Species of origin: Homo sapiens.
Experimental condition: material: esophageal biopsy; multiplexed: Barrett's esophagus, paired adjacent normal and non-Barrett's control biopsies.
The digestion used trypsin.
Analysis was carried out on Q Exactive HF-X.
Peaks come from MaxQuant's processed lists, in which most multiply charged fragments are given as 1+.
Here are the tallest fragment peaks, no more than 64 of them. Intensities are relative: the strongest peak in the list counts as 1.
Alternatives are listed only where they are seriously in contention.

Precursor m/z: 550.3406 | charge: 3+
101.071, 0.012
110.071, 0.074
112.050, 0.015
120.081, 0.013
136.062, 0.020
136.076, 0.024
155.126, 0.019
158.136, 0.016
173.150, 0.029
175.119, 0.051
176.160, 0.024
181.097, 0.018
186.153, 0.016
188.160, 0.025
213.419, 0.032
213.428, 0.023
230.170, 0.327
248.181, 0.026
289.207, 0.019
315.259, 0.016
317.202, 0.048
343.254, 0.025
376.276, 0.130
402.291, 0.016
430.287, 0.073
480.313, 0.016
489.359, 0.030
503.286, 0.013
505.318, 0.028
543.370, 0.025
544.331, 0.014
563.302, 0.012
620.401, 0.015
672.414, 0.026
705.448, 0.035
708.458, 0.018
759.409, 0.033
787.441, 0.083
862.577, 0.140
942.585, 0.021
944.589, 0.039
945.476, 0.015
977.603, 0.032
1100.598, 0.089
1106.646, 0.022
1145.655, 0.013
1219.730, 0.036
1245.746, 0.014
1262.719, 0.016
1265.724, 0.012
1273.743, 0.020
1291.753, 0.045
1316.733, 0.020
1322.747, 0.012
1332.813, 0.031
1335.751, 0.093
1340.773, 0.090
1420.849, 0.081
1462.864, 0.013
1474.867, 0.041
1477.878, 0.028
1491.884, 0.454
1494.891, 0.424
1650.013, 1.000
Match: [+229.1629]-SLLEDK[+229.1629]EK[+229.1629], 99%
PTMs: a TMT 6/10/11-plex tag on the N-terminus, a TMT 6/10/11-plex tag on K6 and a TMT 6/10/11-plex tag on K8; Explained intensity: 25%; Backbone bonds with an ion: 7 of 7; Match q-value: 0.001; Source protein: Epidermal growth factor receptor kinase substrate 8-like protein 1 (EPS8L1, Q8TE68); Protein positions: 692-699; Protein's organism: Homo sapiens; Observed mass: 1648.000 Da
Fragment assignments: 230.170 -> intact tag, 862.577 -> y3, 376.276 -> y1, 787.441 -> b5, 430.287 -> b2, 317.202 -> b1, 1219.730 -> y6, 977.603 -> y4, 1332.813 -> y7, 505.318 -> y2, 672.414 -> b4, 543.370 -> b3, 1106.646 -> y5, 1273.743 -> b7, 289.207 -> a1, 402.291 -> a2, 1245.746 -> a7